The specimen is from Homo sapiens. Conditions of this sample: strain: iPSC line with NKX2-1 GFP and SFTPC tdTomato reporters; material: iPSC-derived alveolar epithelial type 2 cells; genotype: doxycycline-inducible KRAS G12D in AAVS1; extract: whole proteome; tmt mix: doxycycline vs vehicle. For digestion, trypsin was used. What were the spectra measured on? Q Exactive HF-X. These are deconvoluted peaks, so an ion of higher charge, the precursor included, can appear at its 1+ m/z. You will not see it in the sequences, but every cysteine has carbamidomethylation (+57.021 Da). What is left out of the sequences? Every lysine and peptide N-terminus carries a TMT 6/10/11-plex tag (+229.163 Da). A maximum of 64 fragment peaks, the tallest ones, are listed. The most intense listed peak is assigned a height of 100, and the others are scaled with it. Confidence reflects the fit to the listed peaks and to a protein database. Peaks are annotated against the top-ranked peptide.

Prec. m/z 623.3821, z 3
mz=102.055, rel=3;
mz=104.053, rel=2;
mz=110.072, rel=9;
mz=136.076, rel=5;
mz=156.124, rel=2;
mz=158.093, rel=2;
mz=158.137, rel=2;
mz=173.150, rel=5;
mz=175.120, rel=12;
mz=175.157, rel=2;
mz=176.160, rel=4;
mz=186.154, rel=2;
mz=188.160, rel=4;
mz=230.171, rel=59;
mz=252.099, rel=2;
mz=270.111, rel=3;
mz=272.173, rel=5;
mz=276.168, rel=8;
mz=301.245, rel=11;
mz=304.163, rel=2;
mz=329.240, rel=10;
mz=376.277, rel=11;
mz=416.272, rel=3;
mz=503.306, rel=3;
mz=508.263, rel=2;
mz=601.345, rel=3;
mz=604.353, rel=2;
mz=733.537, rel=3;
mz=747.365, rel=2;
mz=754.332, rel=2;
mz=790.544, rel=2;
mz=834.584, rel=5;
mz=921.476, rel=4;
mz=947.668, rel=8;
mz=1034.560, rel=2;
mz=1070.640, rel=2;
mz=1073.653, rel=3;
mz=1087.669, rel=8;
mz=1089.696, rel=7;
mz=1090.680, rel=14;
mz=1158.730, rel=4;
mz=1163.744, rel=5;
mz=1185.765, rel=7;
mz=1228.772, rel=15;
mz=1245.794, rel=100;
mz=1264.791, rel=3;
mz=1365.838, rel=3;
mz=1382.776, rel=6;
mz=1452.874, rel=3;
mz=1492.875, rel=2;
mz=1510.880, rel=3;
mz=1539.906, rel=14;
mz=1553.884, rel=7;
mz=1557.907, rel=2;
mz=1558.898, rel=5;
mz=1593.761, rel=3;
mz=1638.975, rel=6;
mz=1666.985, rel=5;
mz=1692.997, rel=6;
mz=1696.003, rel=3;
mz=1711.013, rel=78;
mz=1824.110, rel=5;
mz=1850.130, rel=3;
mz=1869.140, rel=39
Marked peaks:
m/z 376.277: y(1) +K
m/z 733.537: y(2) +K
m/z 834.584: y(3) +T
m/z 947.668: y(4) +L
m/z 1163.744: y(6) +SE
m/z 1264.791: y(7) +T
m/z 1365.838: y(8) +T
m/z 1452.874: y(9) +S
m/z 1539.906: y(10) +S
m/z 329.240: b(1) +V
m/z 416.272: b(2) +S
m/z 503.306: b(3) +S
m/z 604.353: b(4) +T
m/z 921.476: b(7) +TSE
m/z 1034.560: b(8) +L
m/z 1492.875: b(10) +TK
m/z 301.245: a(1)
m/z 102.055: immonium E
m/z 230.171: intact tag
Peptide call: VSSTTSELTKK
Chance of being right: 99%
Formula: C73[13C]12H149N16[15N]3O26
Precursor error: +0.5 ppm
Share of listed intensity explained: 27%
From protein: Golgin subfamily B member 1 (GOLGB1, Q14789)
Protein's organism: Homo sapiens
Precursor neutral mass: 1867.124 Da